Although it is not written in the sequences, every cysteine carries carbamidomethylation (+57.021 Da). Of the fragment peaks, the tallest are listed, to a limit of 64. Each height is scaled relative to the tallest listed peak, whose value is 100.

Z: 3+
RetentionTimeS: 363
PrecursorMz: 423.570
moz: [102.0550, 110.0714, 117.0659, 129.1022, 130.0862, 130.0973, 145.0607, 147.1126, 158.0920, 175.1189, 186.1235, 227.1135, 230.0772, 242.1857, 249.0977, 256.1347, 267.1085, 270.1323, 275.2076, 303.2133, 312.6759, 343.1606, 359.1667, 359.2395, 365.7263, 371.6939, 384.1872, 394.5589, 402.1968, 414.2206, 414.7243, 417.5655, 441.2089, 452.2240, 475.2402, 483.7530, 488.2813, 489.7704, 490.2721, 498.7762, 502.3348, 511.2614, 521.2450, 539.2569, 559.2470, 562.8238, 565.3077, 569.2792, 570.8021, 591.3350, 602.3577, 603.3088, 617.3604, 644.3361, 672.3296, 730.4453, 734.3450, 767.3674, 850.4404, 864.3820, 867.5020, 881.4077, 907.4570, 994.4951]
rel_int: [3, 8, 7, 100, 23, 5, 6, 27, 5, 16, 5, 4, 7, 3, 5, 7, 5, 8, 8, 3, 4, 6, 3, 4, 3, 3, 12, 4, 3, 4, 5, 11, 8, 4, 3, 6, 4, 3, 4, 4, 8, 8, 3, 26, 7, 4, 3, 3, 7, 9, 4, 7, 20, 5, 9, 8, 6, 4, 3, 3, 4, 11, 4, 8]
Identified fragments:
mz,ion
147.11,y1
275.21,y2
502.33,y4
617.36,y5
730.45,y6
365.73,y6 2+
867.50,y7
498.78,y8 2+
562.82,y9 2+
591.34,y10 2+
394.56,y10 3+
145.06,b2
402.20,b4
539.26,b5
270.13,b5 2+
767.37,b7
384.19,b7 2+
881.41,b8
441.21,b8 2+
994.50,b9
129.10,y1-H2O
130.09,y1-NH3
489.77,y8-H2O 2+
521.25,b5-H2O
864.38,b8-NH3
117.07,a2
511.26,a5
417.57,parent-H2O 3+
186.12,GK internal
230.08,DN internal
242.19,IK internal
249.10,EH-H2O internal
267.11,EH internal
343.16,IDN internal
452.22,GKEH internal
102.06,imm(E)
110.07,imm(H)
490.27,y8-H2O 2+ M+1
Suggested sequence: SGKEHIDNIKK (prob. 99%)
Modified residues: none; Monoisotopic mass: 1267.6884 Da; Bonds covered: 10 of 10; Measured neutral mass: 1267.688 Da

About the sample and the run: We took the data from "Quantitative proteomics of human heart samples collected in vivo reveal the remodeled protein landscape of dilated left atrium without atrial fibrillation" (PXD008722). Taxon: Homo sapiens. Sample details: material: right atrium biopsy; clinical group: mitral valve regurgitation; fraction: 5. The digesting enzyme was trypsin. Instrument and fragmentation method: Q Exactive, HCD.